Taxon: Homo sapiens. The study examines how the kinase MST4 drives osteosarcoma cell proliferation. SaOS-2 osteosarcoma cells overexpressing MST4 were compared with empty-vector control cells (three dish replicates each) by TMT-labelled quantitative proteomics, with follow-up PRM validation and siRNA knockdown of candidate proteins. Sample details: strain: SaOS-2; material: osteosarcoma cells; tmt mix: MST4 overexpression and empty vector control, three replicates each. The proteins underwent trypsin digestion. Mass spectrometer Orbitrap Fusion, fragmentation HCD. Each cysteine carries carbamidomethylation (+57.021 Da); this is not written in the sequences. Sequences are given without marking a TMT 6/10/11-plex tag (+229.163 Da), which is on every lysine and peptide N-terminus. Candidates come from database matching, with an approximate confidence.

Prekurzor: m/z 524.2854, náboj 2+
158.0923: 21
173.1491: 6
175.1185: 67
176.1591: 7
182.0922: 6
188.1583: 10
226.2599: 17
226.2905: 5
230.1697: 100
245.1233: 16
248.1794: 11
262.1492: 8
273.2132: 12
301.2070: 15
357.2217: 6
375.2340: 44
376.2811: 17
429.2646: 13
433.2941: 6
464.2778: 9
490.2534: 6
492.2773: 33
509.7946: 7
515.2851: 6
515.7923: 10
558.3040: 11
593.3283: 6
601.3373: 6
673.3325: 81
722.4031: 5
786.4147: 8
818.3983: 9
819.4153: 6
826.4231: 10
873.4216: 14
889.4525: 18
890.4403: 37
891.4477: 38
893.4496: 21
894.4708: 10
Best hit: AQEDISR (confidence 0.99)
Modified residues: only the fixed ones | Elemental formula: C40[13C]4H75N12[15N]O16 | Theoretical neutral mass: 1046.5559 Da | Mass error: +0.3 ppm | Explained intensity: 55% | Bonds covered: 6 of 6
Peak labels: 230.1697 -> tag ion, 673.3325 -> b4, 175.1185 -> y1, 375.2340 -> y3, 158.0923 -> y1-17, 245.1233 -> y2-17, 301.2070 -> b1, 429.2646 -> b2, 273.2132 -> a1, 558.3040 -> b3, 262.1492 -> y2, 786.4147 -> b5, 490.2534 -> y4, 357.2217 -> y3-18